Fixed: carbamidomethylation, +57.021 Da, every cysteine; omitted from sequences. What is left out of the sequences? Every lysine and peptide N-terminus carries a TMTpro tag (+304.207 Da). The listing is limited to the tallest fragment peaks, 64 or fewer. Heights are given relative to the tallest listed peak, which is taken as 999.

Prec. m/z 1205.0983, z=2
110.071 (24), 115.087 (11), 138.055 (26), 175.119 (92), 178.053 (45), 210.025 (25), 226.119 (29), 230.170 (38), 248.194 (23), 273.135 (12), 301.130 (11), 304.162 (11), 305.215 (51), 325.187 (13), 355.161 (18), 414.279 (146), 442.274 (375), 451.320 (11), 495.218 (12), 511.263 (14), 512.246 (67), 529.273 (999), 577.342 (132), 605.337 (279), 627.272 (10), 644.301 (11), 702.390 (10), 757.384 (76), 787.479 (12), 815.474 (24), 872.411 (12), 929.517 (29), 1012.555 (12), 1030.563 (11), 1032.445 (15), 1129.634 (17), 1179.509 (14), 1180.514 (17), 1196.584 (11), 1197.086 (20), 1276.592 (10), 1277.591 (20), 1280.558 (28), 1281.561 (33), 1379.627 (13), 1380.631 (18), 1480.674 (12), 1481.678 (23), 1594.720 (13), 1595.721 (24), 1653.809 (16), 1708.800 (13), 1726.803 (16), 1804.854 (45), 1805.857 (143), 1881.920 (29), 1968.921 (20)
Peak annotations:
| m/z | ion |
|---|---|
| 175.119 | y1 |
| 304.162 | y2 |
| 529.273 | y4 |
| 644.301 | y5 |
| 757.384 | y6 |
| 872.411 | y7 |
| 1032.445 | y8 |
| 1179.509 | y9 |
| 1280.558 | y10 |
| 1379.627 | y11 |
| 1480.674 | y12 |
| 1594.720 | y13 |
| 1804.854 | y15 |
| 442.274 | b1 |
| 605.337 | b2 |
| 702.390 | b3 |
| 815.474 | b4 |
| 929.517 | b5 |
| 1030.563 | b6 |
| 1129.634 | b7 |
| 511.263 | y4-H2O |
| 512.246 | y4-NH3 |
| 627.272 | y5-NH3 |
| 1012.555 | b6-H2O |
| 414.279 | a1 |
| 577.342 | a2 |
| 787.479 | a4 |
| 1196.584 | precursor-NH3++ |
| 226.119 | PQ internal |
| 325.187 | PLN internal |
| 355.161 | PQE internal |
| 110.071 | immonium H |
| 305.215 | intact tag |
| 1180.514 | y9 isotope |
| 1197.086 | precursor-NH3++ isotope |
| 1281.561 | y10 isotope |
| 1380.631 | y11 isotope |
| 1595.721 | y13 isotope |
Interpretation: HYPLNTVTFCDLDPQER, probability 99%
Modifications: only the fixed ones
Monoisotopic mass: 2408.1755 Da
Mass error: +2.7 ppm
Intensity explained: 84%
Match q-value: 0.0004
Neutral mass: 2408.182 Da

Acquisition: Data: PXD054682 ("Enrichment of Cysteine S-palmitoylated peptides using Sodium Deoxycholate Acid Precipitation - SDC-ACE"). The study covers Acyrthosiphon pisum and Mus musculus. Recorded for this sample: material: tissue membrane protein fraction (pooled TMT mix of six tissues); tmt channels: kidney, heart, brain, liver, brown adipose tissue, white adipose tissue (2 replicates each), tissue mixture; extract: SDC-ACE enriched de-palmitoylated peptides; method: TMTpro labelling, high pH RP fractionation, Orbitrap Exploris 480, HCD; fraction: high pH fraction 04. Peptides were generated by digestion with trypsin. Fragmentation method: HCD.